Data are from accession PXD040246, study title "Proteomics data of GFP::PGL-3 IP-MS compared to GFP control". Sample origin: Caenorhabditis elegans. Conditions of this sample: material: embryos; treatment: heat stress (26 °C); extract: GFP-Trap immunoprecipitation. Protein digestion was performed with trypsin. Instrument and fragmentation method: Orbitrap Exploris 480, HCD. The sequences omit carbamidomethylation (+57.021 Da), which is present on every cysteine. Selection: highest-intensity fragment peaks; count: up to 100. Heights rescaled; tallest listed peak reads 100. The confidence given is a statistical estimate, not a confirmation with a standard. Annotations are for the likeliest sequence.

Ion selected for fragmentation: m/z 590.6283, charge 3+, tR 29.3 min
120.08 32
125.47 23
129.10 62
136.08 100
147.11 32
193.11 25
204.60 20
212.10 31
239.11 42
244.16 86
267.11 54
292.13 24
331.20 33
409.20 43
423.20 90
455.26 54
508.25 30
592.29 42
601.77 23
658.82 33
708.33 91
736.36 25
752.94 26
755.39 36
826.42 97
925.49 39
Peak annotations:
147.11 → y1 +K
244.16 → y2 +P
455.26 → y4 +PN
755.39 → y6 +WN
826.42 → y7 +A
925.49 → y8 +V
267.11 → b2 +HE
708.33 → b6
423.20 → b7++ +H
508.25 → b9++ +VA
129.10 → y1-H2O
592.29 → b10-H2O++
239.11 → a2
212.10 → int. NP
Candidate: HELDVNHVAWNPNPK - firm
Chemical formula: C79H116N24O23
Monoisotopic mass: 1768.8645 Da
Error: -0.8 ppm
Matched intensity: 66%
Bond coverage: 8 of 14
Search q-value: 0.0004
Protein's organism: Caenorhabditis elegans
Precursor neutral mass: 1768.863 Da
Residues the ladder does not order: H1-E2, L3-N6, W10-N11, P12-N13